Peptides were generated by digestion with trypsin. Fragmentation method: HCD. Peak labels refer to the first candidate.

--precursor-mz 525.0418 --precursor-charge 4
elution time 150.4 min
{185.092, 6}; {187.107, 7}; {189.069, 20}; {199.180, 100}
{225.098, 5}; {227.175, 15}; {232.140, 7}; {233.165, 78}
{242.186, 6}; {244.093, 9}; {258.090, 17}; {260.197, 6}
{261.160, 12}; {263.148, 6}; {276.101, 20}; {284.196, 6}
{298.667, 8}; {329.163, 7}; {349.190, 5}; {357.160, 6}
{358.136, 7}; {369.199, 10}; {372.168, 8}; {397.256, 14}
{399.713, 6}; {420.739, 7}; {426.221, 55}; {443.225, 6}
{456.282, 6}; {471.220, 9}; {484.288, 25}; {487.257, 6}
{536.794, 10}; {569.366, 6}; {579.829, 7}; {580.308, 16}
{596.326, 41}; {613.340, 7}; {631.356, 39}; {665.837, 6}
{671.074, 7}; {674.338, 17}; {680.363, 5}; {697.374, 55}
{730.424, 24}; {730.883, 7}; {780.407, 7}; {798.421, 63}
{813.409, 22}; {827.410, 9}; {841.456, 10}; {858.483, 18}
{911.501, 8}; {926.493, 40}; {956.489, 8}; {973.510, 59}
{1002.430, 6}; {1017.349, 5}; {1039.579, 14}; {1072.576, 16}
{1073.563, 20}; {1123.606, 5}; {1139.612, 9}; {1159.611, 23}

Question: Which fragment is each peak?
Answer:
232.140,y2
369.199,y3
426.221,y4
263.148,y5^2
596.326,y6
298.667,y6^2
697.374,y7
349.190,y7^2
798.421,y8
399.713,y8^2
911.501,y9
1139.612,y11
261.160,b2
1073.563,b11
780.407,y8-18
841.456,b9-18
233.165,a2
244.093,GDA internal
456.282,LKVD internal

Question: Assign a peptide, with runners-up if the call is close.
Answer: LFGGGDALKVDLITTAVGHGR
Est. probability: 0.99
Likely interfering peptide: LIGMSVDQVFSHIK (3+), giving b2 227.175, y2 260.197, b3 284.196, y3 397.256, y4 484.288, y5 631.356, y6 730.424, y7 858.483, y8 973.510, y9 1072.576, y10 1159.611